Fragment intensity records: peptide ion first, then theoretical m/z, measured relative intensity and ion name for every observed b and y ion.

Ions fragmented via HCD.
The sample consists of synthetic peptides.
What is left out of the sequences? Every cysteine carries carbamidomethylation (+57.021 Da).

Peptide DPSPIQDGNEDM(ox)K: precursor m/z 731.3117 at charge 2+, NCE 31
147.113 66 y1
213.087 100 b2
294.148 45 y2
300.119 73 b3
397.172 27 b4
409.175 17 y3
476.687 5 y8^2
538.218 5 y4
581.756 50 y10^2
625.272 14 y11^2
638.314 3 b6
652.261 8 y5
673.798 23 y12^2
709.282 32 y6
753.341 4 b7
824.309 47 y7
952.368 44 y8
1065.452 22 y9
1162.505 46 y10
1168.475 17 b11
1249.536 7 y11

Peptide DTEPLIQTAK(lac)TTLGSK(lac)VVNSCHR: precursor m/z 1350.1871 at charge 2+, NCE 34
175.119 89 y1
217.082 26 b2
312.178 33 y2
346.124 37 b3
443.177 97 b4
556.261 100 b5
669.345 79 b6
797.404 28 b7
898.452 28 b8
1169.605 34 b10
1215.590 77 y10

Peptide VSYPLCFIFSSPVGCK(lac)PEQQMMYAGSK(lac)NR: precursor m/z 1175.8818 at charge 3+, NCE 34
175.119 46 y1
187.108 9 b2
289.162 19 y2
489.278 22 y3
576.310 22 y4
633.331 99 y5
704.369 100 y6
867.432 95 y7
906.424 11 y14^2
998.472 62 y8
1129.513 75 y9
1257.571 41 y10
1385.630 30 y11
1514.673 9 y12
1588.737 71 y26^2
1611.725 98 y13

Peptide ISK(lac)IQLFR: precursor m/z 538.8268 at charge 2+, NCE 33
175.119 93 y1
201.123 40 b2
322.187 37 y2
435.271 72 y3
563.330 100 y4
676.414 80 y5

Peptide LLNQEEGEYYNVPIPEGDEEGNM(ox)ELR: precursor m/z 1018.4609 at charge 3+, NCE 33
175.119 36 y1
288.203 30 y2
417.246 15 y3
696.291 100 y12^2
735.345 16 y6
913.426 21 b8
993.431 16 y8
1076.490 15 b9
1165.479 30 y10
1228.531 11 y21^2
1353.596 17 b11
1391.574 80 y12
1452.664 16 b12
1601.711 29 y14

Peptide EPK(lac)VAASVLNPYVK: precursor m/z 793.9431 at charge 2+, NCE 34
147.113 11 y1
227.103 3 b2
246.181 14 y2
378.200 3 b7^2
409.245 5 y3
427.219 24 b3
506.297 95 y4
526.287 4 b4
541.298 5 b10^2
620.340 27 y5
729.422 3 y13^2
733.424 21 y6
755.393 2 b7
832.493 12 y7
854.462 2 b8
919.525 43 y8
990.562 50 y9
1061.599 100 y10
1160.667 33 y11
1360.783 7 y12

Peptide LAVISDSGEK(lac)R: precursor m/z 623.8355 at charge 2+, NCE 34
175.119 21 y1
185.128 59 b2
284.197 38 b3
375.235 14 y2
561.299 6 y4
648.331 36 y5
763.358 27 y6
850.390 100 y7
963.474 55 y8
1062.543 23 y9
1133.580 7 y10

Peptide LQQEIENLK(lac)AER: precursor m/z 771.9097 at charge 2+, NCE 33
175.119 53 y1
242.150 55 b2
304.162 15 y2
370.208 14 b3
375.199 29 y3
499.251 14 b4
575.315 27 y4
587.309 4 y9^2
612.335 3 b5
688.399 18 y5
741.378 36 b6
802.442 46 y6
931.484 88 y7
1044.568 71 y8
1173.611 59 y9
1301.670 100 y10

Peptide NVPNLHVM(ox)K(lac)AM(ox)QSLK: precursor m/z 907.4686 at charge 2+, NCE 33
147.113 31 y1
214.119 34 b2
260.197 23 y2
311.171 8 b3
347.229 35 y3
475.287 16 y4
538.298 14 b5
596.811 4 b10^2
622.323 15 y5
638.823 19 y10^2
675.357 27 b6
693.360 17 y6
695.365 11 y11^2
752.387 7 y12^2
774.426 17 b7
777.874 4 b13^2
800.913 100 y13^2
850.447 7 y14^2
893.476 17 y7
921.461 5 b8
1040.511 27 y8
1121.577 7 b9
1139.580 21 y9
1192.614 12 b10
1276.639 29 y10
1339.650 4 b11
1389.723 7 y11
1503.766 5 y12
1600.819 11 y13

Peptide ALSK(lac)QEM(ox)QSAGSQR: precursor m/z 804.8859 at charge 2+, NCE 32
175.119 89 y1
185.128 54 b2
272.160 16 b3
303.178 31 y2
390.210 24 y3
447.231 58 y4
472.277 13 b4
505.222 38 y9^2
518.268 10 y5
546.255 19 b9^2
605.300 100 y6
653.801 23 b12^2
669.309 21 y11^2
733.359 43 y7
880.394 18 y8
1009.437 50 y9
1137.495 53 y10
1424.643 15 y12

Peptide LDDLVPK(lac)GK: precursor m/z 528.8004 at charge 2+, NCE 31
147.113 59 y1
204.134 5 y2
229.118 28 b2
251.155 6 y4^2
344.145 47 b3
404.250 9 y3
427.237 2 b7^2
457.229 3 b4
501.303 100 y4
556.298 3 b5
600.372 13 y5
713.456 3 y6
828.483 9 y7
943.509 12 y8

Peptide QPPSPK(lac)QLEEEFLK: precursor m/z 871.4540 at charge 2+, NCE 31
147.113 33 y1
226.119 21 b2
260.197 21 y2
407.265 6 y3
507.256 4 b5
536.308 2 y4
665.350 9 y5
666.856 100 y10^2
707.372 7 b6
710.372 7 y11^2
758.898 15 y12^2
794.393 15 y6
798.401 6 b13^2
807.425 20 y13^2
835.431 8 b7
907.477 11 y7
1035.536 16 y8
1206.600 1 b10
1332.705 34 y10
1419.737 8 y11
1516.789 21 y12

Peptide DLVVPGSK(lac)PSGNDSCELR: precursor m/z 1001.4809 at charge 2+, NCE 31
175.119 7 y1
229.118 65 b2
288.203 4 y2
328.187 100 b3
427.255 11 b4
483.269 1 b9^2
612.317 2 b12^2
668.361 1 b7
713.346 1 b14^2
739.831 3 y13^2
837.891 1 y15^2
868.477 5 b8
950.400 2 y8
1052.562 1 b10
1478.654 1 y13